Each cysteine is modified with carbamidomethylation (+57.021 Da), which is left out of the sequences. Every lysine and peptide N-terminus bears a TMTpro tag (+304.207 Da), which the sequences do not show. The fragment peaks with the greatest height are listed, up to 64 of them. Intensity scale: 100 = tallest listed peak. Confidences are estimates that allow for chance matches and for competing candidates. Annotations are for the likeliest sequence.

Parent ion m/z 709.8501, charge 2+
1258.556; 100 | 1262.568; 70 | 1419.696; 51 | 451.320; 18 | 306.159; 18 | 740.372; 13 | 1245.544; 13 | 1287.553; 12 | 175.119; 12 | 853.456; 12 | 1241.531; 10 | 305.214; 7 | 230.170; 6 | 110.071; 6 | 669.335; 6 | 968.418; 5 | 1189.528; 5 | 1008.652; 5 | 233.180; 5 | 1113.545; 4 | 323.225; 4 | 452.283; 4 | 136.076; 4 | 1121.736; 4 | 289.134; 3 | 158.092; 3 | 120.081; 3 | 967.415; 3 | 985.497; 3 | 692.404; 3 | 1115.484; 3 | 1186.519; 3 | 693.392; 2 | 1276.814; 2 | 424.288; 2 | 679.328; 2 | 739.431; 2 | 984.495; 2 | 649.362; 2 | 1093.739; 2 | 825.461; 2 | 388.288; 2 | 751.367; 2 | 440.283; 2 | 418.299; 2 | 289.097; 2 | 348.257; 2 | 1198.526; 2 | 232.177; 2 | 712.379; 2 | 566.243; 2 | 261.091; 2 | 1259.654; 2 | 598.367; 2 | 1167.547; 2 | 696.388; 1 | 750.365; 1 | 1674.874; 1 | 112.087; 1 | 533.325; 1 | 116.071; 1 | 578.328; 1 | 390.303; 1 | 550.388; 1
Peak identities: y1 at 175.119, y2 at 306.159, y4 at 566.243, y5 at 679.328, y6 at 750.365, y8 at 967.415, b1 at 452.283, b3 at 669.335, b4 at 740.372, b5 at 853.456, b6 at 984.495, b7 at 1113.545, y1-NH3 at 158.092, y2-NH3 at 289.134, a1 at 424.288, a4 at 712.379, a5 at 825.461, imm R-NH3 at 112.087, imm F at 120.081, tag ion at 305.214
Match: FGCALMEMR (0.99)
Modifications: only the fixed ones
Elemental formula: C54[13C]7H100N14[15N]2O16S3
Monoisotopic mass: 1417.6841 Da
Mass error: +1.1 ppm
Intensity explained: 22%
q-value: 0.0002
Precursor neutral mass: 1417.686 Da
Order not fixed by the main ion series: G2-C3

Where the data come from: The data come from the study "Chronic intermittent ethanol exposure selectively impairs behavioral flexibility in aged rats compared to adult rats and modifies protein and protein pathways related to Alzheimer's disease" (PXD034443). Origin (species): Rattus norvegicus. Recorded for this sample: material: hippocampus; time: aged (70 weeks old at start); tmt mix: ethanol gavage and water gavage rats; fraction: 11. The proteins underwent trypsin digestion. The data come from Q Exactive HF.